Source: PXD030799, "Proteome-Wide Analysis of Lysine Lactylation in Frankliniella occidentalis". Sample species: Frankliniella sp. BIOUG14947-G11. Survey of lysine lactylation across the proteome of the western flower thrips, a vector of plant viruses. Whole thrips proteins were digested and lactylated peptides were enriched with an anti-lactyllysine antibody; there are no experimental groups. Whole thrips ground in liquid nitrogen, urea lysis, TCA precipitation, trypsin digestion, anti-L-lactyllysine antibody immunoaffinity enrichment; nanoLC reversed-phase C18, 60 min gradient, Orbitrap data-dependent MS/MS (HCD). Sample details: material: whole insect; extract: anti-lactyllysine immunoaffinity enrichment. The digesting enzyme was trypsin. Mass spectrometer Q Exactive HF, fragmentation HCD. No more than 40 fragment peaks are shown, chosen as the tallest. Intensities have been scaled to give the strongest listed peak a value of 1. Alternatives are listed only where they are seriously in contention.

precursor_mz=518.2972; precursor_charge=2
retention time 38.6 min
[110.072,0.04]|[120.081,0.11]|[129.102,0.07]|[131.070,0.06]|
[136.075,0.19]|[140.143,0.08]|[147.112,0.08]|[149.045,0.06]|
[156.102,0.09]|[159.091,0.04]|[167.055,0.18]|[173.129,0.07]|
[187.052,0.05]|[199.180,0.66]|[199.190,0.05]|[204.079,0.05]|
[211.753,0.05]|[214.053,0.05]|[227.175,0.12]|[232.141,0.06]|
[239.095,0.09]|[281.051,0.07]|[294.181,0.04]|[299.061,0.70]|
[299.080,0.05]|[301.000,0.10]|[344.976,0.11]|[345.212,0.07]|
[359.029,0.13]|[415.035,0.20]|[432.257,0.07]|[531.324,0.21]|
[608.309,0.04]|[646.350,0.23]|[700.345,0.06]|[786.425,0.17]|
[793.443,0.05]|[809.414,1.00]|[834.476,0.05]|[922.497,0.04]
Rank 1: LIYDVK[+72.0211]GR
Certainty: 0.90
Formula: C47H78N12O14; Calculated mass: 1034.5760 Da; Error: +3.7 ppm; Cleavages seen: 6 of 7
Fragment matches: y2+ +GR = 232.141; y3+ +K[+72.0211] = 432.257; y4+ +V = 531.324; y5+ +D = 646.350; y6+ +Y = 809.414; y7+ +I = 922.497; b2+ +LI = 227.175; a2+ = 199.180; imm Y = 136.075